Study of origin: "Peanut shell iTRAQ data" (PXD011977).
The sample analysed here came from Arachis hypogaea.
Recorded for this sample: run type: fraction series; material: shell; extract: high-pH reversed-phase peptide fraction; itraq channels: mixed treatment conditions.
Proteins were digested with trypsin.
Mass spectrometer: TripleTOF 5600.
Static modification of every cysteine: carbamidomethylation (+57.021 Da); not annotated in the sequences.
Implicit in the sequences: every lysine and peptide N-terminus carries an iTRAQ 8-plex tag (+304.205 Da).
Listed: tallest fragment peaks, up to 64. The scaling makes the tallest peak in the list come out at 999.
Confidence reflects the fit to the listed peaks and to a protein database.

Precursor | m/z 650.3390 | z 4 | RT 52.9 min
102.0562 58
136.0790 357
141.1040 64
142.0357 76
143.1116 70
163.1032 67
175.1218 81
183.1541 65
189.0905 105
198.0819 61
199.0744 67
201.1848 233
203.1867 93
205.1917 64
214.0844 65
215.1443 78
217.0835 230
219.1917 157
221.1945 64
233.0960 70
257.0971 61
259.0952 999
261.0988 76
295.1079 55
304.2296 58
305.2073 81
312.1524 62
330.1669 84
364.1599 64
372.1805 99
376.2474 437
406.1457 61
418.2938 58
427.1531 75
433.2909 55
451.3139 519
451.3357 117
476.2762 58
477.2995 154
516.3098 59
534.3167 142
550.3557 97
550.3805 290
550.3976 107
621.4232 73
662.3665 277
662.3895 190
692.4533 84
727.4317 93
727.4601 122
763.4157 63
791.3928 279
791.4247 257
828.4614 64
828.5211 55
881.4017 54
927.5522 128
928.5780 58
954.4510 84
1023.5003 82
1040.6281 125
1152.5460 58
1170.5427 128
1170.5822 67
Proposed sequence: ATGQEYSELLSEFM[Oxidation]AAVK (0.99)
Modified residues: oxidation on M14
Formula: C101[13C]14H184N26[15N]2O37S
Theoretical neutral mass: 2597.3508 Da
Explained intensity: 31%
Bonds covered: 10 of 17
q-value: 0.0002
Source protein: Malic enzyme (Ahy_A05g023259, A0A445D2W2)
Protein positions: 268-285
Protein's organism: Arachis hypogaea
Observed mass: 2597.327 Da
Peak annotations: 376.2474 is b1, 451.3139 is y1, 477.2995 is b2, 516.3098 is b3-H2O, 534.3167 is b3, 550.3805 is y2, 621.4232 is y3, 662.3665 is b4, 692.4533 is y4, 763.4157 is a5, 791.4247 is b5, 1023.5003 is b7-H2O, 1152.5460 is b8-H2O, 1170.5427 is b8